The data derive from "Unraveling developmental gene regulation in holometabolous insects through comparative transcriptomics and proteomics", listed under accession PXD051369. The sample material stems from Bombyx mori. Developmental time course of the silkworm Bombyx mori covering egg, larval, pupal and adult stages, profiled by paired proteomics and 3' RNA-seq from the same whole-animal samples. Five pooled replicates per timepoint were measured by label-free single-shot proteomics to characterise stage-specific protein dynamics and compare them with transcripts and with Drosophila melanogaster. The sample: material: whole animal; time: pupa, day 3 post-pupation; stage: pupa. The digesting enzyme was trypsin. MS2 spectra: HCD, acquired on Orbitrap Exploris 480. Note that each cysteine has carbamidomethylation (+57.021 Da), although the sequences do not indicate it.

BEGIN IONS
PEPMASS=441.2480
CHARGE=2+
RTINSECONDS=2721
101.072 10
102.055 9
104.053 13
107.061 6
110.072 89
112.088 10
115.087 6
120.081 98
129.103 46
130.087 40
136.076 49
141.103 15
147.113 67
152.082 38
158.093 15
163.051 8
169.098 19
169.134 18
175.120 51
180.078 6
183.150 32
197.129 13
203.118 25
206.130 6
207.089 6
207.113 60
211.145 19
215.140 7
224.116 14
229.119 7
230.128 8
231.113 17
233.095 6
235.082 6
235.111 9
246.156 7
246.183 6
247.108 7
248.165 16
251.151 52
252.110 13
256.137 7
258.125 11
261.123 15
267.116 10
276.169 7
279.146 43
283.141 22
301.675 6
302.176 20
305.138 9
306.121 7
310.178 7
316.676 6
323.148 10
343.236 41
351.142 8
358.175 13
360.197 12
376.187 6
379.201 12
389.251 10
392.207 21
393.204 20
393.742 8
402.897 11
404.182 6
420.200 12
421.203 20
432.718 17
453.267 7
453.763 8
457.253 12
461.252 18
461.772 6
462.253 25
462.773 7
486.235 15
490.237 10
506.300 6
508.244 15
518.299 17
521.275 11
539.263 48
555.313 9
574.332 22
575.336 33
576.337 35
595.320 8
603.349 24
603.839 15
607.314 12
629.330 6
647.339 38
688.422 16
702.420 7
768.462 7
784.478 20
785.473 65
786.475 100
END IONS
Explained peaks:
- y1, 147.113
- y2, 246.183
- y3, 343.236
- y4, 506.300
- y5, 603.349
- y5(2+), 302.176
- y6, 702.420
- b1, 180.078
- b2, 279.146
- b4, 539.263
- y1-H2O, 129.103
- y1-NH3, 130.087
- a1, 152.082
- a2, 251.151
- PYP internal, 358.175
- imm. H, 110.072
- imm. Y, 136.076
Likeliest peptide: (ac)-HVPYPVK
Match confidence: leaning
Other contenders: nothing close
Neutral mass: 880.481 Da